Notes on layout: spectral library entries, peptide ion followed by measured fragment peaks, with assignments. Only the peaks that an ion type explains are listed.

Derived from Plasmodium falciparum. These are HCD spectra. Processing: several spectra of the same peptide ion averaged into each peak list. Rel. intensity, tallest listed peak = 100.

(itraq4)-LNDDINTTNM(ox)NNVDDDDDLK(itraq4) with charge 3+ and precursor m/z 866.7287
145.105 41 tag ion
198.083 13 int NT-H2O
216.093 9 int NT
229.088 10 int NN
230.072 7 int ND
230.193 8 a1
231.056 5 int DD
258.188 12 b1
262.080 12 int NM(ox)
291.209 100 y1
372.230 7 b2
404.292 91 y2
487.256 34 b3
519.318 23 y3
634.344 16 y4
687.371 5 a5
715.366 35 b5
749.371 12 y5
829.409 25 b6
864.397 12 y6
912.446 6 b7-H2O
979.423 22 y7
1078.491 6 y8
ID confidence: 99%

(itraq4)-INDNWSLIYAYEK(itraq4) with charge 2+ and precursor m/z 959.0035
136.076 46 immonium Y
145.108 31 tag ion
291.215 100 y1
402.247 19 y2-H2O
420.257 23 y2
487.264 51 b3
583.322 38 y3
601.305 36 b4
654.358 21 y4
817.422 26 y5
930.502 15 y6
ID confidence: 99%